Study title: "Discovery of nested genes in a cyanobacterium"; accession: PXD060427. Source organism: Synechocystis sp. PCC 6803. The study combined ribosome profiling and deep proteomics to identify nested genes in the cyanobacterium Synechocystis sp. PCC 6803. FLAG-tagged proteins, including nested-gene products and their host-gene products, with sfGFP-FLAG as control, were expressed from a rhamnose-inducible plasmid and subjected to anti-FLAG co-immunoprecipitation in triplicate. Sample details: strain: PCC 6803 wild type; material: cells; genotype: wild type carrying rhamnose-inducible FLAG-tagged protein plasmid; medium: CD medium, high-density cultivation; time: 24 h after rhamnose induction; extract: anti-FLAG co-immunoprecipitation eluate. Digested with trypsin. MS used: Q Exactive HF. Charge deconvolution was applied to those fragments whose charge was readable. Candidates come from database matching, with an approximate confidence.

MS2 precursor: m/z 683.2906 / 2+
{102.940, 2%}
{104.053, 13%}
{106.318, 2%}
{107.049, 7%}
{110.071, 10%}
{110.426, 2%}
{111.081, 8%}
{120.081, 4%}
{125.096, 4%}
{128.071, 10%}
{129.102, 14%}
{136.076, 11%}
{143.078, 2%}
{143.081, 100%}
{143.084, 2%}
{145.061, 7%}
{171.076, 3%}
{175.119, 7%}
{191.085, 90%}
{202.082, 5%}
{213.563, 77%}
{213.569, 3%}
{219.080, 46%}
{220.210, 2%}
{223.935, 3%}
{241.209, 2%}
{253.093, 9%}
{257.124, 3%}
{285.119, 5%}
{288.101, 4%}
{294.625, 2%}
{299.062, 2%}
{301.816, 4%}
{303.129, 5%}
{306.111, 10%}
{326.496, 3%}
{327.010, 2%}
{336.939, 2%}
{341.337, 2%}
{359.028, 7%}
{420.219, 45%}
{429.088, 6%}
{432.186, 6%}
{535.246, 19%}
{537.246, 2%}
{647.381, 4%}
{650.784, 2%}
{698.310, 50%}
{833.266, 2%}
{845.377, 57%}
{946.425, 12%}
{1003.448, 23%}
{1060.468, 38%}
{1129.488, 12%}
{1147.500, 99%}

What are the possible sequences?
#1 SMSGGTFYDSGTR 0.99

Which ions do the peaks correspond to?
175.119,y1
420.219,y4
535.246,y5
698.310,y6
845.377,y7
946.425,y8
1003.448,y9
1060.468,y10
1147.500,y11
219.080,b2
306.111,b3
1129.488,y11-H2O
288.101,b3-H2O
191.085,a2
145.061,SG internal
202.082,SGG internal
303.129,SGGT internal
104.053,Imm-M
120.081,Imm-F
136.076,Imm-Y

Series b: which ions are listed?
b2 and b3.

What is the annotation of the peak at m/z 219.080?
The ion b2 accounts for m/z 219.080: the first 2 residues (SM), charge 1+.